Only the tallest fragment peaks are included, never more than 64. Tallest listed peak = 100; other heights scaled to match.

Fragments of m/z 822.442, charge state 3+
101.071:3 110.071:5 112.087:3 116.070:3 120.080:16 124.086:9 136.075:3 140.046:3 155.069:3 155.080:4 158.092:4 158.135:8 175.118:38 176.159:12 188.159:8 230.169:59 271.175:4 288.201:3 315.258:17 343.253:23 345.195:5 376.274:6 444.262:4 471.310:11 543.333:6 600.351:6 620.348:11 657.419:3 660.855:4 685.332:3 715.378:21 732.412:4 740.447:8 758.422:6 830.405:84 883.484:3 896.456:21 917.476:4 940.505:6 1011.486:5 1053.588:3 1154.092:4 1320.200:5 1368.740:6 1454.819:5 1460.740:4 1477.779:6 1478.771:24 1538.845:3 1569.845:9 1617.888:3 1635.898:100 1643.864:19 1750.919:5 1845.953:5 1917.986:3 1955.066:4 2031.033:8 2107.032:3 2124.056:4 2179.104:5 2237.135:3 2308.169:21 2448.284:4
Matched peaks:
175.118  y1
288.201  y2
620.348  y5
896.456  y7
1011.486  y8
1368.740  y9
1538.845  y11
1635.898  y12
1750.919  y13
343.253  b1
471.310  b2
600.351  b3
715.378  b4
830.405  b5
1454.819  b9
1569.845  b10
1845.953  b12
2031.033  b14
158.092  y1-NH3
271.175  y2-NH3
732.412  y10-H2O++
1617.888  y12-H2O
315.258  a1
155.080  int(PG)
740.447  int(PGLK[TMT6plex]D)
101.071  immonium Q
112.087  immonium R-NH3
120.080  immonium F
230.169  intact tag
Likeliest peptide: [TMT6plex]-IQEDDPGLK[TMT6plex]DFEANFIR
Confidence: almost certain
Calculated monoisotopic mass: 2464.3004 Da
Cleavages seen: 13 of 16
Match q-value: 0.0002
Protein's organism: Nematostella vectensis
Stretches of unproven order: G7-L8, F11-E12, A13-N14

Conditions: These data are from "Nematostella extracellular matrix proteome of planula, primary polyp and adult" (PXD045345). Organism of origin: Nematostella vectensis. Recorded for this sample: material: decellularized mesoglea (extracellular matrix). The enzyme used for digestion was trypsin. MS used: Q Exactive.